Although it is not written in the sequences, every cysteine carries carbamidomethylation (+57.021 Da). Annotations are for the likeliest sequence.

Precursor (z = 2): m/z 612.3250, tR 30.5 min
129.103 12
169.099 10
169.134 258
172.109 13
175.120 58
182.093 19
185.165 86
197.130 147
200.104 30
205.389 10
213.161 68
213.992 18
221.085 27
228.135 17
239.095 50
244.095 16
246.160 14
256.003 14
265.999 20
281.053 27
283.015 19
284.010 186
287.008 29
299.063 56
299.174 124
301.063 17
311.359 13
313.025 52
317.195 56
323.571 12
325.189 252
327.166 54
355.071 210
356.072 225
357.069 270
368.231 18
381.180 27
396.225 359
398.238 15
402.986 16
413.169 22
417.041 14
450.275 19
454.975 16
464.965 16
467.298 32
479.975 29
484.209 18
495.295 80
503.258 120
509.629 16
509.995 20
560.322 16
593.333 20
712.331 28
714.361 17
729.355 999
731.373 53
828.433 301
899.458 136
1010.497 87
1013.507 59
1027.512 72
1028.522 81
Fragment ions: y7 (729.36), b4 (396.23), y8 (828.43), a2 (169.13), b3 (325.19), b2 (197.13), y9 (899.46), int(VQA) (299.17), y5 (503.26), y10-NH3 (1010.50), y10 M+1 (1028.52), b5 (495.30), y10 (1027.51), y1 (175.12), y3 (317.20), a5 (467.30), int(QA) (200.10), y7-NH3 (712.33), int(PEGE) (413.17), a4 (368.23), int(PEGEA) (484.21), int(VQ) (228.14), y2 (246.16), int(QA-CO) (172.11)
Possible peptides:
1) PVQAVPEGEAAR	near certain
PTMs: none
Chemical formula: C52H86N16O18
Intensity explained: 64%
Protein match: ETS-related transcription factor Elf-1 (ELF1, P32519)
Neutral mass: 1222.635 Da

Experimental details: Organism of origin: Homo sapiens. Method used for fragmentation: HCD.